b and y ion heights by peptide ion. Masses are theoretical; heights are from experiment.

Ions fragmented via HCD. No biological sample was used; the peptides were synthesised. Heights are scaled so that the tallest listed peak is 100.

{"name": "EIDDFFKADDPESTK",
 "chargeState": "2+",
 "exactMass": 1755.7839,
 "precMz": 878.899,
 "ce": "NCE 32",
 "mz": [561.288,862.379,335.193,990.474,1196.511,1137.542,248.160,473.188,676.315,147.113,791.342,757.836,620.256,243.134,700.322,642.809,1081.484,1514.665,464.235,966.457,1284.611,495.741,767.325,358.161,569.275,814.378,1399.638,1422.606,895.420],
 "relInt": [100,27,26,21,17,15,12,11,11,10,9,8,7,6,6,5,5,5,4,4,4,3,3,2,2,2,2,2,1],
 "ion": ["y5","y8","y3","y9","b10","y10","y2","b4","y6","y1","y7","y13²⁺","b5","b2","y12²⁺","y11²⁺","b9","y13","y4","b8","y11","y9²⁺","b6","b3","y10²⁺","y14²⁺","y12","b12","b7"]}

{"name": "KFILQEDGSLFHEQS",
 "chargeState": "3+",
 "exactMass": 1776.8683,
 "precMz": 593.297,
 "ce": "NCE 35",
 "mz": [502.339,389.255,647.278,500.210,106.050,630.397,276.171,760.362,904.416,759.440,1019.443,874.467,847.394,363.151,1018.520,931.488,315.702,234.108,380.685,772.891,836.920,1148.485,1278.673,695.318,708.370],
 "relInt": [100,92,57,53,52,34,23,22,21,11,11,10,9,8,8,7,6,5,5,5,5,3,3,2,2],
 "ion": ["b4","b3","y5","y4","y1","b5","b2","y6","y8","b6","y9","b7","y7","y3","b9","b8","b5²⁺","y2","y6²⁺","b13²⁺","b14²⁺","y10","b11","y12²⁺","b12²⁺"]}

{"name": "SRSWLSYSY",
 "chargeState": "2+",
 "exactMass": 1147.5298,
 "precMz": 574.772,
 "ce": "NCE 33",
 "mz": [182.081,269.113,717.368,880.431,630.336,967.463,517.252,244.140,331.172,359.188,432.177,484.235],
 "relInt": [100,93,71,66,45,35,16,5,4,3,3,2],
 "ion": ["y1","y2","b6","b7","b5","b8","b4","b2","b3","b6²⁺","y3","b8²⁺"]}

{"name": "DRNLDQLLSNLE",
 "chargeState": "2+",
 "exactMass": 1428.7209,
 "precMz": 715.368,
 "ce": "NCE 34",
 "mz": [855.432,968.516,742.348,261.145,1169.591,614.289,641.841,148.060,428.220,1055.548,371.678,484.762,499.262,528.278,462.219,375.187,272.135,386.178,575.304,585.299,1282.675,688.388],
 "relInt": [100,74,72,66,58,55,39,32,26,24,18,14,14,11,8,7,5,5,5,4,3,1],
 "ion": ["b7","b8","b6","y2","b10","b5","b11²⁺","y1","b7²⁺","b9","b6²⁺","b8²⁺","b4","b9²⁺","y4","y3","b2","b3","y5","b10²⁺","b11","y6"]}

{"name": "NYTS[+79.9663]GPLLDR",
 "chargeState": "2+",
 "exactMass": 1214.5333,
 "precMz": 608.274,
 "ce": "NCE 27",
 "mz": [278.114,837.387,938.434,670.388,290.146,613.367,403.230,551.252,175.119,379.161,469.721,307.187,516.314,546.160,813.318,1101.498],
 "relInt": [100,64,59,58,41,40,30,28,26,21,13,4,4,2,2,2],
 "ion": ["b2","y7","y8","y6","y2","y5","y3","y9²⁺","y1","b3","y8²⁺","y5²⁺","y4","b4","b7","y9"]}

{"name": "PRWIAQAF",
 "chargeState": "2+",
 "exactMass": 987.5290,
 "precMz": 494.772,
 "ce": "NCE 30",
 "mz": [166.086,752.420,624.362,237.123,823.457,376.714,553.325,312.684,412.232,254.161,440.240,735.382,277.166,365.182,436.219],
 "relInt": [100,87,57,46,43,36,29,12,10,8,7,4,2,2,2],
 "ion": ["y1","b6","b5","y2","b7","b6²⁺","b4","b5²⁺","b7²⁺","b2","b3","y6","b4²⁺","y3","y4"]}

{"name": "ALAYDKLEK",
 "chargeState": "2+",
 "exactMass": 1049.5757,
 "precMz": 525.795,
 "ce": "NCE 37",
 "mz": [866.462,185.128,795.425,147.113,632.361,517.334,389.239,433.735,256.166,398.216,276.155,490.277,979.546],
 "relInt": [100,73,53,36,35,26,20,16,14,11,8,6,5],
 "ion": ["y7","b2","y6","y1","y5","y4","y3","y7²⁺","b3","y6²⁺","y2","y8²⁺","y8"]}

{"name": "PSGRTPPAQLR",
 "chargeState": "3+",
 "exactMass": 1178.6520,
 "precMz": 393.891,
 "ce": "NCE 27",
 "mz": [541.807,498.291,584.352,487.299,681.404,250.135,175.119,298.661,341.206,416.262,499.262,782.452,185.092,288.203],
 "relInt": [100,15,10,6,5,4,3,3,3,3,2,2,1,1],
 "ion": ["y10²⁺","y9²⁺","y5","y4","y6","b5²⁺","y1","b6²⁺","y6²⁺","y3","b5","y7","b2","y2"]}

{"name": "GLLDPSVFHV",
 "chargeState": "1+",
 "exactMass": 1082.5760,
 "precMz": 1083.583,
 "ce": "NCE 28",
 "mz": [685.367,402.214,966.504,255.145,829.445,682.377,800.394,501.282,583.309,913.478],
 "relInt": [100,31,31,26,18,15,8,4,4,4],
 "ion": ["y6","y3","b9","y2","b8","b7","y7","y4","b6","y8"]}

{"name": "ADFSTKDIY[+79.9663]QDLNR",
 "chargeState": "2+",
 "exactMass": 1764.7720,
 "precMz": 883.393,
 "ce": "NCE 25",
 "mz": [790.361,1116.472,888.361,402.246,716.827,673.311,765.341,878.425,1001.445,622.787,1364.541,1244.567,175.119,650.314,289.162,517.273,522.219,645.331,847.875,1121.455,1345.615,334.140,421.172,1249.514,1477.625,1591.668,1432.647],
 "relInt": [100,42,22,18,17,15,13,13,11,10,10,9,6,6,5,5,5,5,4,4,4,3,3,3,2,2,1],
 "ion": ["y12²⁺","y8","y6","y3","y11²⁺","y10²⁺","b7","b8","y7","y9²⁺","b11","y9","y1","b6","y2","y4","b5","y5","y13²⁺","b9","y10","b3","b4","b10","b12","b13","y11"]}

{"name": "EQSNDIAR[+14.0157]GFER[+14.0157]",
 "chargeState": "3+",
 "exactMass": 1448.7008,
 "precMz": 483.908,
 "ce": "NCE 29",
 "mz": [596.807,438.756,496.270,382.214,553.291,189.135,346.696,522.267,660.836,258.108],
 "relInt": [100,33,31,27,24,8,8,5,3,2],
 "ion": ["y10²⁺","y7²⁺","y8²⁺","y6²⁺","y9²⁺","y1","y5²⁺","y4","y11²⁺","b2"]}

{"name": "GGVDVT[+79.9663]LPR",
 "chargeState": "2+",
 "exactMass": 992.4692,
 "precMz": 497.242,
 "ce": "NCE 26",
 "mz": [780.365,272.172,329.146,214.119,385.256,440.220,665.338,428.214,566.270,175.119,468.731,390.686,333.173,115.050],
 "relInt": [100,55,49,31,25,20,19,16,14,8,8,7,6,3],
 "ion": ["y6","y2","b4","b3","y3","y7²⁺","y5","b5","y4","y1","y8²⁺","y6²⁺","y5²⁺","b2"]}

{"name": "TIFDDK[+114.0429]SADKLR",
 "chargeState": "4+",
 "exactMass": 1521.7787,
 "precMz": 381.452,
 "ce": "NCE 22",
 "mz": [436.890,581.297,523.783,215.139,654.831,345.201,466.270,474.584,288.203,416.298,531.325,689.394,175.119,208.653,387.867,602.362,266.166,301.685,349.524],
 "relInt": [100,49,23,15,9,8,7,4,3,3,3,3,2,2,2,2,1,1,1],
 "ion": ["y10³⁺","y9²⁺","y8²⁺","b2","y10²⁺","y6²⁺","y7²⁺","y11³⁺","y2","y3","y4","y6","y1","y3²⁺","y9³⁺","y5","y4²⁺","y5²⁺","y8³⁺"]}